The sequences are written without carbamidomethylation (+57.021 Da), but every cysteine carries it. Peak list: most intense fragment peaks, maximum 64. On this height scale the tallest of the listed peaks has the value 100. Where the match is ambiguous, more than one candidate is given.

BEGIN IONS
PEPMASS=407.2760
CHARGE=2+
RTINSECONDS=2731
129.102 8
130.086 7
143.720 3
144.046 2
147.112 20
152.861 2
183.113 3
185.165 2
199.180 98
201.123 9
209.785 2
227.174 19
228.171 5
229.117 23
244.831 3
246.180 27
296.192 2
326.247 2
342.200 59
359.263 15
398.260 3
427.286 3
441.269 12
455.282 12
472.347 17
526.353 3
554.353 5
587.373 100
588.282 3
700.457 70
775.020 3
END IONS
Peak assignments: y1 +K 147.112, y2 +V 246.180, y3 +L 359.263, y4 +L 472.347, y5 +D 587.373, y6 +L 700.457, b2 +LL 227.174, b3 +D 342.200, b4 +L 455.282, y1-H2O 129.102, y1-NH3 130.086, y2-H2O 228.171, a2 199.180, a4 427.286, internal-LD-CO 201.123, internal-LD 229.117, internal-DLLV 441.269
Sequence: LLDLLVK
Posterior probability: 70%
Lower-ranked matches: LLDILVK, probability 20%; LIDLIVK, probability 5%

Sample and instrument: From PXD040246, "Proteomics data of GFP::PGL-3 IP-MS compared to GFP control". Organism of origin: Caenorhabditis elegans. The sample: material: embryos; treatment: heat stress (26 °C); extract: GFP-Trap immunoprecipitation. For digestion, trypsin was used. The fragmentation method was HCD, and the measurements were made on Orbitrap Exploris 480.